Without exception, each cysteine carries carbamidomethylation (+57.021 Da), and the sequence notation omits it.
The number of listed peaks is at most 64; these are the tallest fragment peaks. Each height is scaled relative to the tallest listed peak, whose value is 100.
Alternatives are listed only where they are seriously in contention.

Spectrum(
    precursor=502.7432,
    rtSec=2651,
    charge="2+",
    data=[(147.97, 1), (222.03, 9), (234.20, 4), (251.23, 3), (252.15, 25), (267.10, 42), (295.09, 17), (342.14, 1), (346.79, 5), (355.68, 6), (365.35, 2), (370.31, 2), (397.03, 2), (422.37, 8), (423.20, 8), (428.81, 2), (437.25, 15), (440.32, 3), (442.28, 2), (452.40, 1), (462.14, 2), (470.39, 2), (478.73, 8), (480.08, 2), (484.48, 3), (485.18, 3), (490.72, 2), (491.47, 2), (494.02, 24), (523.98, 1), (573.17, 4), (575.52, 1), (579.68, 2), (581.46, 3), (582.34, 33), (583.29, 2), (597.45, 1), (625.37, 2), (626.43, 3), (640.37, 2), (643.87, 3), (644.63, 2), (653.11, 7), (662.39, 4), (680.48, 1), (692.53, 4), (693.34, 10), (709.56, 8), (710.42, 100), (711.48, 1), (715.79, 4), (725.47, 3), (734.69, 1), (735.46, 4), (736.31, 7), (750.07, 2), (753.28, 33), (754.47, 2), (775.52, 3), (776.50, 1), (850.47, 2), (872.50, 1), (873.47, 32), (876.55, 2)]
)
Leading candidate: MYQCGLPK(+8) - confident, 99%
Elemental formula: C37[13C]6H69N9[15N]2O12S2
Calculated monoisotopic mass: 1003.4711 Da
Error: +0.8 ppm
Backbone bonds with an ion: 6 of 7
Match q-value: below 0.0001
Order taken from the database: G5-L6
Explained peaks:
- 234.20: y2-H2O+
- 252.15: y2+
- 267.10: a2+
- 295.09: b2+
- 355.68: y6++
- 422.37: y4+
- 423.20: b3+
- 437.25: y7++
- 494.02: p-H2O++
- 582.34: y5+
- 693.34: y6-NH3+
- 710.42: y6+
- 711.48: y6+ M+1
- 735.46: b6-H2O+
- 736.31: b6-NH3+
- 753.28: b6+
- 754.47: b6+ M+1
- 850.47: b7+
- 873.47: y7+

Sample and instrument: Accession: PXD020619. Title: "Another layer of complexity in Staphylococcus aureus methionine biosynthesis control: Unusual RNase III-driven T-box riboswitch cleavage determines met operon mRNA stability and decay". Sample from Staphylococcus aureus subsp. aureus str. Newman. Enzyme used for proteolysis: trypsin. Fragmentation: CID. Fragment masses are of low resolution, good to about 0.5 m/z.